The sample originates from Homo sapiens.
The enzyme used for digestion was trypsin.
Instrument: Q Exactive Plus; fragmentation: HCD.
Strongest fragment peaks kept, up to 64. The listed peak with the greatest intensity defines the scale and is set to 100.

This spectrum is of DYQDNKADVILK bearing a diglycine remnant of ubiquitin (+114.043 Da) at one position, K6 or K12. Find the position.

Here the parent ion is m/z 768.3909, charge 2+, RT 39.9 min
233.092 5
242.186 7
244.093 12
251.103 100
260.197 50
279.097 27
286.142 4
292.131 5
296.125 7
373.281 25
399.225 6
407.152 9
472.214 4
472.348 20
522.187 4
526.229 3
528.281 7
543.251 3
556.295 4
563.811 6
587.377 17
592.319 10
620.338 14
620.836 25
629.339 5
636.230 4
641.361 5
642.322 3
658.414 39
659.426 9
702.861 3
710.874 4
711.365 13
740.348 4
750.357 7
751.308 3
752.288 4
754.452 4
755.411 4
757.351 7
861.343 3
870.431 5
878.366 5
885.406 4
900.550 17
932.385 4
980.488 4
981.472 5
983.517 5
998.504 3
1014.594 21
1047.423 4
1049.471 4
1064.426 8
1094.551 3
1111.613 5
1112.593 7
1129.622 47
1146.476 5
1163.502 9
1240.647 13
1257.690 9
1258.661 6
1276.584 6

The assignment to K6 agrees with y2 at 260.197, y3 at 373.281 and y6 at 658.414, while the assignment to K12 does not. Localized to K6: DYQDNK(gg)ADVILK.

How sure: 99%
Peak labels: 260.20 (y2) | 373.28 (y3) | 472.35 (y4) | 587.38 (y5) | 658.41 (y6) | 900.55 (y7) | 1014.59 (y8) | 1129.62 (y9) | 1257.69 (y10) | 629.34 (y10^2+) | 710.87 (y11^2+) | 279.10 (b2) | 407.15 (b3) | 522.19 (b4) | 636.23 (b5) | 878.37 (b6) | 1064.43 (b8) | 1163.50 (b9) | 1276.58 (b10) | 242.19 (y2-18) | 1111.61 (y9-18) | 1112.59 (y9-17) | 1240.65 (y10-17) | 620.34 (y10-18^2+) | 620.84 (y10-17^2+) | 861.34 (b6-17) | 932.39 (b7-17) | 1146.48 (b9-17) | 251.10 (a2) | 244.09 (int. QD) | 286.14 (int. ADV) | 292.13 (int. YQ) | 399.23 (int. ADVI) | 472.21 (int. DNK(gg)) | 528.28 (int. K(gg)ADV) | 543.25 (int. DNK(gg)A)